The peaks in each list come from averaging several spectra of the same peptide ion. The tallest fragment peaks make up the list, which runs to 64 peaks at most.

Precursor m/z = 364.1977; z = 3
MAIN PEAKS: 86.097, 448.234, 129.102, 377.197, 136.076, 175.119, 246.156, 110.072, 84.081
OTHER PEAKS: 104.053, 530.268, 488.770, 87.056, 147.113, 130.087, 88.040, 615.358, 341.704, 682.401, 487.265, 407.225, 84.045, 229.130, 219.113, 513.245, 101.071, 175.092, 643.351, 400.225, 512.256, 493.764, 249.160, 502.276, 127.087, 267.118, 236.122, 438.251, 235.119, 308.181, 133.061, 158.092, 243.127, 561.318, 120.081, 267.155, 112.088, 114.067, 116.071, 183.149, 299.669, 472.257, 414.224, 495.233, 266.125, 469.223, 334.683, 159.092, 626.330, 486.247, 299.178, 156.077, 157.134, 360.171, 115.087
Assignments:
| m/z | ion |
|---|---|
| 175.119 | y1 |
| 246.156 | y2 |
| 377.197 | y3 |
| 448.234 | y4 |
| 561.318 | y5 |
| 438.251 | y8(2+) |
| 488.770 | y9(2+) |
| 530.268 | b5 |
| 643.351 | b6 |
| 158.092 | y1-17 |
| 229.130 | y2-17 |
| 360.171 | y3-17 |
| 512.256 | b5-18 |
| 513.245 | b5-17 |
| 626.330 | b6-17 |
| 87.056 | a1 |
| 502.276 | a5 |
| 615.358 | a6 |
| 86.097 | imm(L/I) |
| 104.053 | imm(M) |
| 112.088 | imm(R-17) |
Peptide: NTRGTLAMAR
ID confidence: about even
Other possibilities: NTRGTIAMAR [about even]

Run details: The biological source of the sample is Escherichia coli. Ions fragmented via HCD.